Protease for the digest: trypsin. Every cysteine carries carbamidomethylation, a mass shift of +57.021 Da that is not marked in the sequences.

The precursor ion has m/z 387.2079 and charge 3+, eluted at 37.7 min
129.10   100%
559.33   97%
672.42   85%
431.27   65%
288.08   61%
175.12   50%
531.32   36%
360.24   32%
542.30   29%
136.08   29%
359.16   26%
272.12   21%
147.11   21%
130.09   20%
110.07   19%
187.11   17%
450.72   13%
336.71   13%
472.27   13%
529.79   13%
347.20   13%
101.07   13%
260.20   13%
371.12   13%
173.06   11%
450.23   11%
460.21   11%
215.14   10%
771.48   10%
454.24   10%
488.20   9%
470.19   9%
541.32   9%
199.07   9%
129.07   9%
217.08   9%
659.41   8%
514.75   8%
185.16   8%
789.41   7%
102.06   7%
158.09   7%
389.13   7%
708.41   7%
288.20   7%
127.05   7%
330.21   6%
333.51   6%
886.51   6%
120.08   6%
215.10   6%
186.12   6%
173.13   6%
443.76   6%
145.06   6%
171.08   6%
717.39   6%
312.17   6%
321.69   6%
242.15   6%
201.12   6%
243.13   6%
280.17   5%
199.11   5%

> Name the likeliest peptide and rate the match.
TN(+0.98)GDVIQAGKR [99%]

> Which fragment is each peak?
- immonium Q, 101.07
- internal AG, 129.07
- internal N(+0.98)G-CO, 145.06
- y1-NH3, 158.09
- internal N(+0.98)G, 173.06
- y1, 175.12
- internal GK, 186.12
- internal DV-CO, 187.11
- b2-H2O, 199.07
- internal DV, 215.10
- b2, 217.08
- internal IQ, 242.15
- internal GDV, 272.12
- y5^2, 280.17
- internal N(+0.98)GD, 288.08
- y6^2, 336.71
- y3, 360.24
- b4-H2O, 371.12
- b4, 389.13
- y4, 431.27
- y8^2, 443.76
- a5, 460.21
- b5-H2O, 470.19
- y9^2, 472.27
- b5, 488.20
- y10^2, 529.79
- y5-NH3, 542.30
- y5, 559.33
- y6, 672.42
- y7, 771.48
- y8, 886.51

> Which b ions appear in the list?
b2, b4 and b5.

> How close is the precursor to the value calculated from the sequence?
By calculation the m/z is 387.2070, which means an error of +2.2 ppm.

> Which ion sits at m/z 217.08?
m/z 217.08, ion b2, the first 2 residues (TN), charge 1+.

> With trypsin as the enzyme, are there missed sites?
The peptide has 1, after K10.